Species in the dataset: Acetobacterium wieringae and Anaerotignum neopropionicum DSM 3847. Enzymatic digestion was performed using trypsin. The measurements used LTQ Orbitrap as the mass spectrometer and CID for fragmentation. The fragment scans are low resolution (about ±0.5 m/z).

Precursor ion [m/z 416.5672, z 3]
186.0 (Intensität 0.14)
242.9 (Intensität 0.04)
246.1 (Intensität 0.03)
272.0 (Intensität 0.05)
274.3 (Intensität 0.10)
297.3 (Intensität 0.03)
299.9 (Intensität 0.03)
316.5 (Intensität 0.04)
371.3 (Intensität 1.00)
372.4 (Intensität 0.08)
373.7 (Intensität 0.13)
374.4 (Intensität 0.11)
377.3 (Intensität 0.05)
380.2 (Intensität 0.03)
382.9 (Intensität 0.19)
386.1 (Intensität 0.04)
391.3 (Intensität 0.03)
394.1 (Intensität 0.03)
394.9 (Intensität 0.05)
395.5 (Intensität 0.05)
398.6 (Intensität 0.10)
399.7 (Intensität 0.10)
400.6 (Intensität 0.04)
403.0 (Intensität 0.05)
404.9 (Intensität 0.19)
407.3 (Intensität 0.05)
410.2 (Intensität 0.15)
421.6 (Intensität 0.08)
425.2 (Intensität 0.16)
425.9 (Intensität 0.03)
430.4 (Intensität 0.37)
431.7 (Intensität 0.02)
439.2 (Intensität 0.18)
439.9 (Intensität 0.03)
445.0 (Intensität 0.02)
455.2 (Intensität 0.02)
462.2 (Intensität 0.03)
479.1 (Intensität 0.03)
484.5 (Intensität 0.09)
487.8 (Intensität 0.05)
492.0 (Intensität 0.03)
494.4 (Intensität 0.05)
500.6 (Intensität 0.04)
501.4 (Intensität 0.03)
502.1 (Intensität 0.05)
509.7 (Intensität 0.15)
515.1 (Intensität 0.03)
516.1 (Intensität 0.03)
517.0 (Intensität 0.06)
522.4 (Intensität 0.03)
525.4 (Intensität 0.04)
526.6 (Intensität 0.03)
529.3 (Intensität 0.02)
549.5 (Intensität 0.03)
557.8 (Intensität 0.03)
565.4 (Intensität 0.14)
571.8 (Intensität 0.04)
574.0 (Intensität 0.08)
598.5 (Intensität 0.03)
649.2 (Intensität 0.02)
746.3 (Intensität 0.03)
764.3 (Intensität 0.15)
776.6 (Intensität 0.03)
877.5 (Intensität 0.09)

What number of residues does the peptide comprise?
12 amino acid residues.

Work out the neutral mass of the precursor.
Applying (m/z − 1.00728) × 3 yields 1246.680 Da.

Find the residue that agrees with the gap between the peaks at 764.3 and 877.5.
Measured gap 113.2 versus residue mass 113.1: a match to leucine or isoleucine (L/I).

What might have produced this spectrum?
TPIHGSGNLPVR
Probability correct: 99%

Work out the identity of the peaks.
y2 274.3, b6++ 297.3, y3 371.3, y3 isotope 372.4, b8-H2O++ 373.7, b8++ 382.9, b9-H2O++ 430.4, b9++ 439.2, y4 484.5, y10++ 525.4, y11++ 574.0, y5 598.5, b8 764.3, b9 877.5